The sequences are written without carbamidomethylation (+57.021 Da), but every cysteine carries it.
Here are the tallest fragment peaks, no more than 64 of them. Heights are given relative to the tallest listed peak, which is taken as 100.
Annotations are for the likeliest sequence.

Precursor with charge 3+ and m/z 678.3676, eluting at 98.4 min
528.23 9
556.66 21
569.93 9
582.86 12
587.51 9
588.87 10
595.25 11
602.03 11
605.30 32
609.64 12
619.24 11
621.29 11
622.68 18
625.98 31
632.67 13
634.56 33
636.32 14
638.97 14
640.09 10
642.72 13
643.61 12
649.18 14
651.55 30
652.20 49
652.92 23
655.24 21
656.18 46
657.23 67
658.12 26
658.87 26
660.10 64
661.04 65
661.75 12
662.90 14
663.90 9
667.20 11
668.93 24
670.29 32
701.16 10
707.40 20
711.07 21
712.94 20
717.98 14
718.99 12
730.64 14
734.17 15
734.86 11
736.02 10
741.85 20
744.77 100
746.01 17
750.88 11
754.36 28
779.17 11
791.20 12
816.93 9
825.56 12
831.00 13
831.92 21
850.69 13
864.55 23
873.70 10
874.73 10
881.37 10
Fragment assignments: y11++ at 582.86, b12++ at 588.87, y6 at 657.23, y6 13C at 658.12, y13++ at 661.75
Peptide candidates:
1. EPRGLSAASPPLAETGAPRR (confidence 0.90)
PTMs: none
Molecular formula: C86H145N29O28
Precursor mass error: -0.2 ppm
Share of listed intensity explained: 10%
Backbone bonds with an ion: 4 of 19
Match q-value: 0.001
Order not fixed by the main ion series: E1-A7, A8-S9, P10-L12, A13-E14, T15-R20

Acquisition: The proteins underwent trypsin digestion. The spectra were recorded with CID fragmentation. Expect fragment mass errors of up to 0.5 m/z.